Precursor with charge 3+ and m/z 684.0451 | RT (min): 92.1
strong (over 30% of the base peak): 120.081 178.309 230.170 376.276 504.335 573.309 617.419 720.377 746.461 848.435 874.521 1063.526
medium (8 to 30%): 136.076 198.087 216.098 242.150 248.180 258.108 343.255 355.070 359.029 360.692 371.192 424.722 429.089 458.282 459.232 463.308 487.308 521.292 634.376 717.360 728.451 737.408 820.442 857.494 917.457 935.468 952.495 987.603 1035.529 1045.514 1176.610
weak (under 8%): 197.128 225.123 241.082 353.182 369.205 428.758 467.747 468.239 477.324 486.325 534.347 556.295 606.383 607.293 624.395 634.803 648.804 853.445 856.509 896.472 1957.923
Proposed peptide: [TMT6plex]-LDDFQSQLQELQK[TMT6plex]
P(correct): 0.99
Modified residues: a TMT 6/10/11-plex tag on the N-terminus and a TMT 6/10/11-plex tag on K13
Chemical formula: C85[13C]8H150N20[15N]2O29
Calculated mass: 2049.1148 Da
Matched intensity: 75%
Backbone bonds with an ion: 12 of 12
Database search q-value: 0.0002
Protein match: 65-kDa microtubule-associated protein 1 (MAP65-1, Q9FLP0)
Protein positions: 160-172
Measured neutral mass: 2049.113 Da
Peaks accounted for:
504.34,y2
376.28,y1
573.31,b3
848.44,b5
617.42,y3
720.38,b4
746.46,y4
1063.53,b7
120.08,immonium F
874.52,y5
230.17,cleaved tag
935.47,b6
487.31,y2-NH3
917.46,b6-H2O
857.49,y5-NH3
216.10,internal QS
1176.61,b8
242.15,internal QL
820.44,a5
1035.53,a7
258.11,internal QE
1045.51,b7-H2O
458.28,b2
987.60,y6
371.19,internal LQE
198.09,internal QS-H2O
343.26,b1
728.45,y4-H2O
856.51,y5-H2O
486.33,y2-H2O
353.18,internal LQE-H2O
428.76,y5-H2O²⁺

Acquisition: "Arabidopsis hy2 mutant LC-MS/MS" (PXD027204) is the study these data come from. The origin of the sample is Arabidopsis thaliana. Sample details: strain: Col-4; material: seedlings; genotype: wild type; medium: half-strength Murashige and Skoog, 1% sucrose, agar; fraction: 5. Digestion: trypsin. Instrument: Orbitrap Fusion Lumos (fragmentation by HCD).